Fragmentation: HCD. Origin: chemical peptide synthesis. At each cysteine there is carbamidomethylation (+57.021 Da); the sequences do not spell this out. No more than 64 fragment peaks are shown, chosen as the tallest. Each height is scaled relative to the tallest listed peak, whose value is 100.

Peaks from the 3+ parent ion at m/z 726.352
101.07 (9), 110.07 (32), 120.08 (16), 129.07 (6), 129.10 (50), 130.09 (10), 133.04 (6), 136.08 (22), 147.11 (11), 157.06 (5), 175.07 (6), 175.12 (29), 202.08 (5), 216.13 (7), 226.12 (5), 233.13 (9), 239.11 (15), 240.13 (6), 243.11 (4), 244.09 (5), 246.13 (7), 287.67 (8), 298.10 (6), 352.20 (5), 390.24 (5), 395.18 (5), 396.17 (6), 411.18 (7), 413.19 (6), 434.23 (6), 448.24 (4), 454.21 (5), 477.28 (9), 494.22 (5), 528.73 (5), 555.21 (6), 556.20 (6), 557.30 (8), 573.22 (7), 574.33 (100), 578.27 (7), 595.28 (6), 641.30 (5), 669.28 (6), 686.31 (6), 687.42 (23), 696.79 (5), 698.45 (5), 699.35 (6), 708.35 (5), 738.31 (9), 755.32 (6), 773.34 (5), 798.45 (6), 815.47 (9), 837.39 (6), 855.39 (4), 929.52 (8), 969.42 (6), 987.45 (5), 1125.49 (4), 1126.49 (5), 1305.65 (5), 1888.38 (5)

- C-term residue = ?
  Arginine, i.e. R.

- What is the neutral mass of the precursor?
  Neutral mass = 3 × (m/z − 1.00728) = 2176.034 Da.

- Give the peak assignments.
  y1 175.12, y3 390.24, y4 477.28, y5 574.33, y5²⁺ 287.67, y6 687.42, y7 815.47, y8 929.52, y12 1305.65, b3 413.19, b4 573.22, b5 686.31, b6 773.34, b8 987.45, b8²⁺ 494.22, y5-NH3 557.30, y7-NH3 798.45, b3-H2O 395.18, b3-NH3 396.17, b4-H2O 555.21, b4-NH3 556.20, b5-NH3 669.28, b6-H2O 755.32, b7-NH3 855.39, b8-H2O 969.42, b9-H2O²⁺ 528.73, a1 101.07, internal-SS-H2O 157.06, internal-SS 175.07, internal-SN 202.08, internal-SK 216.13, internal-NQ 243.11, internal-HC 298.10, internal-HCI 411.18, imm(H) 110.07, imm(F) 120.08, imm(C(cam)) 133.04

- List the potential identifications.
  QFHCISVDSSSNQLPSSKR - almost certain, 99%

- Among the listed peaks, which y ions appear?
  y1, y3, y4, y5, y6, y7, y8 and y12.